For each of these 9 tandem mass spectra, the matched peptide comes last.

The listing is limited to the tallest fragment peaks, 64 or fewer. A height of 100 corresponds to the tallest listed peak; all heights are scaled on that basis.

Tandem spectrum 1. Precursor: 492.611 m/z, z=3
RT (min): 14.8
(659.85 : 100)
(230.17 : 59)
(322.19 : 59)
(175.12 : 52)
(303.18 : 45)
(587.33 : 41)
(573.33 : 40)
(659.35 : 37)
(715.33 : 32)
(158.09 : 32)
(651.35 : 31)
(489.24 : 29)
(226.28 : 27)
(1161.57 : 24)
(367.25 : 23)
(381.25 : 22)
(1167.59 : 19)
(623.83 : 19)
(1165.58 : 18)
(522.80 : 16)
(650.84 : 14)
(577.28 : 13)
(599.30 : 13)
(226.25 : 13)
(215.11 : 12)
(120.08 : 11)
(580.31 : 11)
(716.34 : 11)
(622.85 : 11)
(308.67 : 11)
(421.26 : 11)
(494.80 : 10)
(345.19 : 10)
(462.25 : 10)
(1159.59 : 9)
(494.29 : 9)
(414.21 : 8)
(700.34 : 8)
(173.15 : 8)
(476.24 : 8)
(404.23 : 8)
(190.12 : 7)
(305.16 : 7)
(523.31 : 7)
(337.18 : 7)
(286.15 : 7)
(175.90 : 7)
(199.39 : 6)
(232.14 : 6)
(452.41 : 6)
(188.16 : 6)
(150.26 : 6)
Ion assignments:
m/z 175.12: y_1+
m/z 232.14: y_2+
m/z 303.18: y_3+
m/z 489.24: y_5+
m/z 715.33: y_7+
m/z 580.31: y_9++
m/z 404.23: b_2+
m/z 381.25: b_3++
m/z 494.29: b_5++
m/z 522.80: b_6++
m/z 587.33: b_7++
m/z 622.85: b_8++
m/z 158.09: y_1-NH3+
m/z 215.11: y_2-NH3+
m/z 286.15: y_3-NH3+
m/z 414.21: y_4-H2O+
m/z 421.26: b_4-NH3++
m/z 230.17: cleaved tag
m/z 494.80: b_5++ iso1
Best hit: [+229.1629]-SSK[+229.1629]PEGEAGR, near certain, 99%
Modifications: a TMT 6/10/11-plex tag on the N-terminus and a TMT 6/10/11-plex tag on K3
From protein: Signal-induced proliferation-associated 1-like protein 3 (SIPA1L3, O60292)
Species: Homo sapiens
Observed mass: 1474.811 Da

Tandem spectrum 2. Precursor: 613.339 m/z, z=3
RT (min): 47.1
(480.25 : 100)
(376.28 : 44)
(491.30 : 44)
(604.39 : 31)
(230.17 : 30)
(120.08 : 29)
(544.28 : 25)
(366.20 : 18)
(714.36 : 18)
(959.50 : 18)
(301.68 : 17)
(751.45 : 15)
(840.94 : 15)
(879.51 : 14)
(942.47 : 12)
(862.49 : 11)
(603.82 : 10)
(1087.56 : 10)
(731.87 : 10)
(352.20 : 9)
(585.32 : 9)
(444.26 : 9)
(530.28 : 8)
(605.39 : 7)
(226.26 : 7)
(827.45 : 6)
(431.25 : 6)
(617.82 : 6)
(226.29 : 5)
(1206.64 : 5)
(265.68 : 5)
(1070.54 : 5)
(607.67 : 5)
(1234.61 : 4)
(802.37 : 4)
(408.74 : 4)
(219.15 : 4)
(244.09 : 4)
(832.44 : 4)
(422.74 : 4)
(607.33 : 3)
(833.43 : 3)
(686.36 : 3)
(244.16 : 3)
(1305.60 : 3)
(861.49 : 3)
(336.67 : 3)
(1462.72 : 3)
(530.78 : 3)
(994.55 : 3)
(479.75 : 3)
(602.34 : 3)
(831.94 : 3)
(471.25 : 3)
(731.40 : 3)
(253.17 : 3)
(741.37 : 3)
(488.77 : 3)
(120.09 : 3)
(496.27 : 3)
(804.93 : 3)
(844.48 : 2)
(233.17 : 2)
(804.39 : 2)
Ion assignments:
m/z 376.28: y_1+
m/z 491.30: y_2+
m/z 604.39: y_3+
m/z 751.45: y_4+
m/z 879.51: y_5+
m/z 994.55: y_6+
m/z 244.16: b_2++
m/z 602.34: b_3+
m/z 301.68: b_3++
m/z 366.20: b_4++
m/z 844.48: b_5+
m/z 422.74: b_5++
m/z 959.50: b_6+
m/z 480.25: b_6++
m/z 1087.56: b_7+
m/z 544.28: b_7++
m/z 1234.61: b_8+
m/z 617.82: b_8++
m/z 1462.72: b_10+
m/z 731.87: b_10++
m/z 861.49: y_5-H2O+
m/z 862.49: y_5-NH3+
m/z 431.25: y_5-H2O++
m/z 488.77: y_6-H2O++
m/z 585.32: b_3-NH3+
m/z 714.36: b_4-NH3+
m/z 827.45: b_5-NH3+
m/z 942.47: b_6-NH3+
m/z 471.25: b_6-H2O++
m/z 1070.54: b_7-NH3+
m/z 607.33: precursor-H2O+++
m/z 607.67: precursor-NH3+++
m/z 244.09: DQ internal
m/z 120.08: imm(F)
m/z 230.17: cleaved tag
Best hit: [+229.1629]-TRDELDQFLDK[+229.1629], near certain, 99%
Modifications: a TMT 6/10/11-plex tag on the N-terminus and a TMT 6/10/11-plex tag on K11
From protein: Ribosome biogenesis protein BOP1 (BOP1, Q14137)
Species: Homo sapiens
Observed mass: 1836.995 Da

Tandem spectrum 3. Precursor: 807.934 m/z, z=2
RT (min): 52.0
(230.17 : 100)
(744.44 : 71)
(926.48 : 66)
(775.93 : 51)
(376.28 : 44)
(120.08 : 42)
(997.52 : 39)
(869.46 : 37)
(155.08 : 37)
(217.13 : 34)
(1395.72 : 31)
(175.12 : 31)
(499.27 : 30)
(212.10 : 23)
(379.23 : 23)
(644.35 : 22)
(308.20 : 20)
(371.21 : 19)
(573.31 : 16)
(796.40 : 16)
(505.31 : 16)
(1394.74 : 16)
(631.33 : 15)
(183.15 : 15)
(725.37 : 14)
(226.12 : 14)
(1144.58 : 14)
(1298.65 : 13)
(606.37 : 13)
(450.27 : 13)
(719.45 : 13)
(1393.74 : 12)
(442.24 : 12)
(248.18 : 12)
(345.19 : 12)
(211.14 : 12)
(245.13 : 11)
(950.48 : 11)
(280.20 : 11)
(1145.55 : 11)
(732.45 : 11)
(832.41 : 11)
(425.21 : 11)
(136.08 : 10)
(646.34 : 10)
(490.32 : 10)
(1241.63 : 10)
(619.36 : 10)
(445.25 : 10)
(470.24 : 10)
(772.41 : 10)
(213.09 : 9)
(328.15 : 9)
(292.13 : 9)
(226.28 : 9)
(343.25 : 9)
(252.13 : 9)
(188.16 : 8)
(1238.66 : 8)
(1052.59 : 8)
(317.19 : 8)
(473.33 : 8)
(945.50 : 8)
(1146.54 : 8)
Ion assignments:
m/z 376.28: y_1+
m/z 505.31: y_2+
m/z 606.37: y_3+
m/z 719.45: y_4+
m/z 1052.59: y_6+
m/z 1238.66: y_8+
m/z 499.27: b_3-CH4SO+
m/z 646.34: b_4-CH4SO+
m/z 832.41: b_5-CH4SO+
m/z 945.50: b_6-CH4SO+
m/z 775.93: precursor-CH4SO++
m/z 120.08: imm(F)
m/z 230.17: cleaved tag
Best hit: [+229.1629]-M[+15.9949]ADFWLTEK[+229.1629], very likely, 90%
Modifications: a TMT 6/10/11-plex tag on the N-terminus, oxidation on M1 and a TMT 6/10/11-plex tag on K9
From protein: Large ribosomal subunit protein bL17m (MRPL17, Q9NRX2)
Species: Homo sapiens
Observed mass: 1613.853 Da

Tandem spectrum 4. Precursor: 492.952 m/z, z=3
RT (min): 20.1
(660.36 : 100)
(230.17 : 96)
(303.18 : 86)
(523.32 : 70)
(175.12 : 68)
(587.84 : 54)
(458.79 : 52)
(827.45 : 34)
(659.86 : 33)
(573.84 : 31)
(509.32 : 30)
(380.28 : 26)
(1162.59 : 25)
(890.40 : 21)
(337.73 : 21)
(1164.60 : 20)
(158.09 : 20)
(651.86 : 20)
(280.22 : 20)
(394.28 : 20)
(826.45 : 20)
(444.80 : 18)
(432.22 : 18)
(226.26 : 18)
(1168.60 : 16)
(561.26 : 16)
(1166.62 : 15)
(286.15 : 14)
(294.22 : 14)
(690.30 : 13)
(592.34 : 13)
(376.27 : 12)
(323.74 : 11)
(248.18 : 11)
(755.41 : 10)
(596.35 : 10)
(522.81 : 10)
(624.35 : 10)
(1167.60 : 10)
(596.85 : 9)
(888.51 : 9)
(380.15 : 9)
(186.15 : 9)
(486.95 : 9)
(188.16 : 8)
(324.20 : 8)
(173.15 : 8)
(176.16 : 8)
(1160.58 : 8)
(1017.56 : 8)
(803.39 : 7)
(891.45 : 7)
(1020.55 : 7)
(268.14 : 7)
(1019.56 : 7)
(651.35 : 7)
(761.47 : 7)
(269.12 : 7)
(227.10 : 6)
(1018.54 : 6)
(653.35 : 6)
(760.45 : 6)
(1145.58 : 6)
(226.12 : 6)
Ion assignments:
m/z 175.12: y_1+
m/z 303.18: y_2+
m/z 432.22: y_3+
m/z 561.26: y_4+
m/z 690.30: y_5+
m/z 803.39: y_6+
m/z 294.22: b_1++
m/z 337.73: b_2++
m/z 394.28: b_3++
m/z 458.79: b_4++
m/z 523.32: b_5++
m/z 587.84: b_6++
m/z 158.09: y_1-NH3+
m/z 286.15: y_2-NH3+
m/z 486.95: precursor-H2O+++
m/z 230.17: cleaved tag
Best hit: [+229.1629]-K[+229.1629]SLEEEQR, near certain, 99%
Modifications: a TMT 6/10/11-plex tag on the N-terminus and a TMT 6/10/11-plex tag on K1
Observed mass: 1475.834 Da

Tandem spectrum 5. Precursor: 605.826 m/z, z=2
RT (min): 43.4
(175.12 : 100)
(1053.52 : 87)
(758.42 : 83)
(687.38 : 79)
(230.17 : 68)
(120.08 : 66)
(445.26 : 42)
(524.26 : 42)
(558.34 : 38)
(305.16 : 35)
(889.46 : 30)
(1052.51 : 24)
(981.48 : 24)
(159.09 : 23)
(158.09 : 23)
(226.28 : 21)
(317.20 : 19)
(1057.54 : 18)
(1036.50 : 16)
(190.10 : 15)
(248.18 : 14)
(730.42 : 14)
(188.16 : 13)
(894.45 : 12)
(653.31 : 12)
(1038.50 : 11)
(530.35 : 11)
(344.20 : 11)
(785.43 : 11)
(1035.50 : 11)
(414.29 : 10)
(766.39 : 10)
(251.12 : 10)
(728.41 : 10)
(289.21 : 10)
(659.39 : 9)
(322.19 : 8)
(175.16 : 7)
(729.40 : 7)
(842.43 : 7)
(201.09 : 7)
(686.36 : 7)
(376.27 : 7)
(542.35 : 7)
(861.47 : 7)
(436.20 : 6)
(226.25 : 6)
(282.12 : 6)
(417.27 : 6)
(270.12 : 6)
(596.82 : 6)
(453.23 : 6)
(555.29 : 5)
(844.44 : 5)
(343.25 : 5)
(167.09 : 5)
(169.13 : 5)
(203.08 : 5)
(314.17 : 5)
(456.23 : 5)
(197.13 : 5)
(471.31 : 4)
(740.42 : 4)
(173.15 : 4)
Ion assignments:
m/z 175.12: y_1+
m/z 322.19: y_2+
m/z 453.23: y_3+
m/z 524.26: y_4+
m/z 653.31: y_5+
m/z 766.39: y_6+
m/z 894.45: y_7+
m/z 317.20: b_1+
m/z 445.26: b_2+
m/z 558.34: b_3+
m/z 687.38: b_4+
m/z 758.42: b_5+
m/z 889.46: b_6+
m/z 158.09: y_1-NH3+
m/z 305.16: y_2-NH3+
m/z 436.20: y_3-NH3+
m/z 740.42: b_5-H2O+
m/z 289.21: a_1+
m/z 417.27: a_2+
m/z 530.35: a_3+
m/z 659.39: a_4+
m/z 730.42: a_5+
m/z 861.47: a_6+
m/z 596.82: precursor-H2O++
m/z 201.09: EA internal
m/z 203.08: AM internal
m/z 314.17: IEA internal
m/z 120.08: imm(F)
m/z 230.17: cleaved tag
Best hit: [+229.1629]-SQIEAMFR, near certain, 99%
Modifications: a TMT 6/10/11-plex tag on the N-terminus
From protein: Unhealthy ribosome biogenesis protein 2 homolog (URB2, Q14146)
Species: Homo sapiens
Observed mass: 1209.637 Da

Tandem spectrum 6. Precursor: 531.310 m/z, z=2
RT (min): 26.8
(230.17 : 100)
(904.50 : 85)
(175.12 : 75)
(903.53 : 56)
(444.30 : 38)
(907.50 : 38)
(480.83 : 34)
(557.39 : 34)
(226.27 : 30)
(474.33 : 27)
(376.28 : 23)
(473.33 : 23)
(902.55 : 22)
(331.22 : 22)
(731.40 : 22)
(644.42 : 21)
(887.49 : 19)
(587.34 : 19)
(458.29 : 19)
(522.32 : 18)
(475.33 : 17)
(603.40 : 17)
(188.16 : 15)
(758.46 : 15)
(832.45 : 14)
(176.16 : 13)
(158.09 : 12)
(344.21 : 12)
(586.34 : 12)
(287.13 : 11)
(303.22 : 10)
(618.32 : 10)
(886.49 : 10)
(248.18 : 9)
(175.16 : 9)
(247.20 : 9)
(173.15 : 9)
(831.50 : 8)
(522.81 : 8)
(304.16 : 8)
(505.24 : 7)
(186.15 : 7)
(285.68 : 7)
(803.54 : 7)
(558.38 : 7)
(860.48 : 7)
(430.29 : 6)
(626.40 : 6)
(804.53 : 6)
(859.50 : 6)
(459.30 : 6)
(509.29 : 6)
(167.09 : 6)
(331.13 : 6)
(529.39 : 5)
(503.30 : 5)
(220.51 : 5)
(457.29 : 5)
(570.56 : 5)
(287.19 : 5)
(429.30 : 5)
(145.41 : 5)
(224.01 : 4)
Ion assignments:
m/z 175.12: y_1+
m/z 304.16: y_2+
m/z 505.24: y_4+
m/z 618.32: y_5+
m/z 731.40: y_6+
m/z 331.22: b_1+
m/z 444.30: b_2+
m/z 557.39: b_3+
m/z 644.42: b_4+
m/z 758.46: b_5+
m/z 158.09: y_1-NH3+
m/z 287.13: y_2-NH3+
m/z 626.40: b_4-H2O+
m/z 303.22: a_1+
m/z 529.39: a_3+
m/z 331.13: SNE internal
m/z 230.17: cleaved tag
Best hit: [+229.1629]-TLLSNER, near certain, 99%
Modifications: a TMT 6/10/11-plex tag on the N-terminus
From protein: Mitochondrial nucleoid-associated protein 1 (MTNAP1, Q9BSJ5)
Species: Homo sapiens
Observed mass: 1060.605 Da

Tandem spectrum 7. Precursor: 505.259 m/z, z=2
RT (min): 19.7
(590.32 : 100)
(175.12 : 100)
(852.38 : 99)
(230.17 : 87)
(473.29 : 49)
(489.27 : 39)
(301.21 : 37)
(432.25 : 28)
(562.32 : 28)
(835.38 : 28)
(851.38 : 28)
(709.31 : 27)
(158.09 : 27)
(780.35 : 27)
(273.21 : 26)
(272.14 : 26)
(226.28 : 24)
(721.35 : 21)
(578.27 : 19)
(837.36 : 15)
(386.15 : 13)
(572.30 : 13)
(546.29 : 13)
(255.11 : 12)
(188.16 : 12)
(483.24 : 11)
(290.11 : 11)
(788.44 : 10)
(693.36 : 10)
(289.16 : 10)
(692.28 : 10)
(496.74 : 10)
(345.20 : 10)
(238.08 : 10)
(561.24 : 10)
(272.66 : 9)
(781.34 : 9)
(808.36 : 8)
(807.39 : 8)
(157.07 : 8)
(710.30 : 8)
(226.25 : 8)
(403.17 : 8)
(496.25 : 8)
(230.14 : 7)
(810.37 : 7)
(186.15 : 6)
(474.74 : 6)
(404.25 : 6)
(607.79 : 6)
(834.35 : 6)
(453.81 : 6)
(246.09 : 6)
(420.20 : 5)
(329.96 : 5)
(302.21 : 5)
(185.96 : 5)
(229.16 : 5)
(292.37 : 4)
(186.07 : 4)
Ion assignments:
m/z 175.12: y_1+
m/z 289.16: y_2+
m/z 420.20: y_3+
m/z 578.27: y_5+
m/z 709.31: y_6+
m/z 301.21: b_1+
m/z 432.25: b_2+
m/z 489.27: b_3+
m/z 590.32: b_4+
m/z 721.35: b_5+
m/z 158.09: y_1-NH3+
m/z 272.14: y_2-NH3+
m/z 403.17: y_3-NH3+
m/z 561.24: y_5-NH3+
m/z 692.28: y_6-NH3+
m/z 572.30: b_4-H2O+
m/z 273.21: a_1+
m/z 404.25: a_2+
m/z 562.32: a_4+
m/z 693.36: a_5+
m/z 496.25: precursor-H2O++
m/z 496.74: precursor-NH3++
m/z 246.09: MN internal
m/z 290.11: MGT internal
m/z 230.17: cleaved tag
Best hit: [+229.1629]-AMGTMNR, near certain, 99%
Modifications: a TMT 6/10/11-plex tag on the N-terminus
From protein: Charged multivesicular body protein 2a (CHMP2A, O43633)
Species: Homo sapiens
Observed mass: 1008.503 Da

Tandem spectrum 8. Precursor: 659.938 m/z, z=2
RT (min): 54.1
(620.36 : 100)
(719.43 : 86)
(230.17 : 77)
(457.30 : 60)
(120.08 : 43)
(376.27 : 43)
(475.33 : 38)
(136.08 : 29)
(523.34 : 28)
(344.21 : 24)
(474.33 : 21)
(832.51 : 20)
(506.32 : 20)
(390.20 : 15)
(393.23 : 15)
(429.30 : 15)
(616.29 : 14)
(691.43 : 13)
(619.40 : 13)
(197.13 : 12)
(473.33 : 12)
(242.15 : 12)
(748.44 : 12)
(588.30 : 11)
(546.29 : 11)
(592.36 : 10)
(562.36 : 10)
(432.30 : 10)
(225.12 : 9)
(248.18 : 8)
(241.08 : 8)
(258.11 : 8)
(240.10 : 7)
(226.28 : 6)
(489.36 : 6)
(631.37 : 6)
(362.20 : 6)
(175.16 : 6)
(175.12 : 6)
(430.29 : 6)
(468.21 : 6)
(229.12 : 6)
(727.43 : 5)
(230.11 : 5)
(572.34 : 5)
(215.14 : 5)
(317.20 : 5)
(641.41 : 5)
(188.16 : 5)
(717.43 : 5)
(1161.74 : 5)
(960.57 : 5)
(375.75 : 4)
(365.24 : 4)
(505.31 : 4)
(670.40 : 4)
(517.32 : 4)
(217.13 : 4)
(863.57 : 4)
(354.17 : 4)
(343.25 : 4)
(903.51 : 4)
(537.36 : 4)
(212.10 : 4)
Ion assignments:
m/z 376.27: y_1+
m/z 489.36: y_2+
m/z 317.20: b_1+
m/z 517.32: b_3+
m/z 717.43: b_5+
m/z 230.17: cleaved tag
Best hit: [+229.1629]-SLSLSILK[+229.1629], very likely, 90%
Modifications: a TMT 6/10/11-plex tag on the N-terminus and a TMT 6/10/11-plex tag on K8
From protein: Nucleolar MIF4G domain-containing protein 1 (NOM1, Q5C9Z4)
Species: Homo sapiens
Observed mass: 1317.861 Da

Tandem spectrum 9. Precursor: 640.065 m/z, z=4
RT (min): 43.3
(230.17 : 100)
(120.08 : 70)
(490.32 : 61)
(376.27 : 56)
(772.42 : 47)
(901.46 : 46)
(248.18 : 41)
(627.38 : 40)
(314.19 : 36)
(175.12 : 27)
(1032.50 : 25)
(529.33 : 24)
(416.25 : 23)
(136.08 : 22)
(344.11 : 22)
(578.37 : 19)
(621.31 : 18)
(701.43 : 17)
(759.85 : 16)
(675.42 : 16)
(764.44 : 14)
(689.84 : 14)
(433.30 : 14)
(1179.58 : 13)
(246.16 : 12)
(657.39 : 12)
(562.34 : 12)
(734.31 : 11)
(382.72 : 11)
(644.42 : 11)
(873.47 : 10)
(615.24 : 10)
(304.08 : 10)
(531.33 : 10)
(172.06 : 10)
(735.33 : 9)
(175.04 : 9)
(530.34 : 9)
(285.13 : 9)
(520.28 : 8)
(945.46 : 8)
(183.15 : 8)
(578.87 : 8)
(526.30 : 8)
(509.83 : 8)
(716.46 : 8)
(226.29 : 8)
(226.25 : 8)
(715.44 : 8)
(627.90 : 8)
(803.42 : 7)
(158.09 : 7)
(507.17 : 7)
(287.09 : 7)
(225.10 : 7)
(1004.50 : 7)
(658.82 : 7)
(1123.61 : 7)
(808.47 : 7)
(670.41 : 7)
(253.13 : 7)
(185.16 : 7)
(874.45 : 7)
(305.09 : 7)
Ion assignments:
m/z 376.27: y_1+
m/z 490.32: y_2+
m/z 627.38: y_3+
m/z 314.19: y_3++
m/z 764.44: y_4+
m/z 382.72: y_4++
m/z 520.28: y_6++
m/z 621.31: y_8++
m/z 689.84: y_9++
m/z 416.25: b_1+
m/z 529.33: b_2+
m/z 657.39: b_3+
m/z 772.42: b_4+
m/z 901.46: b_5+
m/z 1032.50: b_6+
m/z 1179.58: b_7+
m/z 658.82: b_8++
m/z 759.85: b_10++
m/z 873.47: a_5+
m/z 1004.50: a_6+
m/z 225.10: HS internal
m/z 285.13: FH internal
m/z 120.08: imm(F)
m/z 230.17: cleaved tag
Best hit: [+229.1629]-WLQDEMFHSDFQHHNK[+229.1629], near certain, 99%
Modifications: a TMT 6/10/11-plex tag on the N-terminus and a TMT 6/10/11-plex tag on K16
From protein: Cytoskeleton-associated protein 5 (CKAP5, Q14008)
Species: Homo sapiens
Observed mass: 2556.231 Da

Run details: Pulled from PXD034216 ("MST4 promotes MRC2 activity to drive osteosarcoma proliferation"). Sample origin: Homo sapiens. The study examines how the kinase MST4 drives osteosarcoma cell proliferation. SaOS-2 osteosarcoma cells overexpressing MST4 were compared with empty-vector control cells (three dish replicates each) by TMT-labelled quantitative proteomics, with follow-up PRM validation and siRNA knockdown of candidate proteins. Recorded for this sample: strain: SaOS-2; material: osteosarcoma cells; tmt mix: MST4 overexpression and empty vector control, three replicates each. Digested with trypsin. Peptides were fragmented with HCD and the spectra were recorded on Orbitrap Fusion.